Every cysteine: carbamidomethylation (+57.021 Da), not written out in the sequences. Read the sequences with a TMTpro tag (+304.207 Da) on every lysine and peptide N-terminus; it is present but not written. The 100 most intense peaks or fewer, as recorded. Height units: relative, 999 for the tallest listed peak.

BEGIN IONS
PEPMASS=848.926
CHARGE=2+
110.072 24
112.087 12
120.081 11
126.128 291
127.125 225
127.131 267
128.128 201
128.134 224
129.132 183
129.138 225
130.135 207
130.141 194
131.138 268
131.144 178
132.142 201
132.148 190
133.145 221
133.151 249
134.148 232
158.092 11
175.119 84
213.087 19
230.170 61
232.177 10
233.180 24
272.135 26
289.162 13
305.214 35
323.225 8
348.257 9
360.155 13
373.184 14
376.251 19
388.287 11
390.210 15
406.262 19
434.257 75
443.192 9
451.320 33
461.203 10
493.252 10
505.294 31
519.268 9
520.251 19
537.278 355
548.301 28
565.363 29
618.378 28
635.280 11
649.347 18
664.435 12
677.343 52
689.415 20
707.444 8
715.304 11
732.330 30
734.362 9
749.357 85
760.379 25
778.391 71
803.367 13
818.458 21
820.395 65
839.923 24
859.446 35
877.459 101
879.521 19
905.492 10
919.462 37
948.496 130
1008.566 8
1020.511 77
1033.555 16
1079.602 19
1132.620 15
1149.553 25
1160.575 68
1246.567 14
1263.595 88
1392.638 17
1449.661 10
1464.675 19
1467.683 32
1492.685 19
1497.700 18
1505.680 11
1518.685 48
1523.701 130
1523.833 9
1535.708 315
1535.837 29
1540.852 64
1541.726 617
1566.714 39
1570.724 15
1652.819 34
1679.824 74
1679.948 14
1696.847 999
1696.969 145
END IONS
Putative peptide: ENETVAPDFTNR
P(correct): 99%
Molecular formula: C66[13C]7H114N18[15N]2O26 | Cleavages seen: 10 of 11 | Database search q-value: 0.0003 | Protein's organism: Python bivittatus | Observed mass: 1695.837 Da | Residues the ladder does not order: P7-D8
Fragment matches:
  1696.847 precursor
  537.278 y4
  126.128 reporter ion
  131.138 reporter ion
  127.131 reporter ion
  133.151 reporter ion
  134.148 reporter ion
  129.138 reporter ion
  127.125 reporter ion
  128.134 reporter ion
  133.145 reporter ion
  130.135 reporter ion
  128.128 reporter ion
  132.142 reporter ion
  130.141 reporter ion
  132.148 reporter ion
  129.132 reporter ion
  131.144 reporter ion
  948.496 b6
  877.459 b5
  1263.595 y11
  749.357 y6
  175.119 y1
  1020.511 y9
  434.257 b1
  778.391 b4
  1160.575 b8
  820.395 y7
  677.343 b3
  919.462 y8
  305.214 whole tag
  859.446 b5-H2O
  732.330 y6-NH3
  548.301 b2
  272.135 y2-NH3
  1149.553 y10
  760.379 b4-H2O
  839.923 precursor-H2O^2
  406.262 a1
  520.251 y4-NH3
  649.347 a3
  390.210 y3
  1246.567 y11-NH3
  373.184 y3-NH3
  803.367 y7-NH3
  289.162 y2
  360.155 internal PDF
  112.087 Imm-R-NH3
  158.092 y1-NH3
  120.081 Imm-F
  635.280 y5-NH3
  461.203 internal PDFT
  519.268 y4-H2O

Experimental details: The material is from Python bivittatus. Sample details: material: heart ventricle tissue; mixed: pooled feeding timepoints (TMT multiplex). Peptides were generated by digestion with trypsin. Instrument | Q Exactive HF-X. Processing: isotope clusters collapsed and converted to charge 1; other peaks left as measured.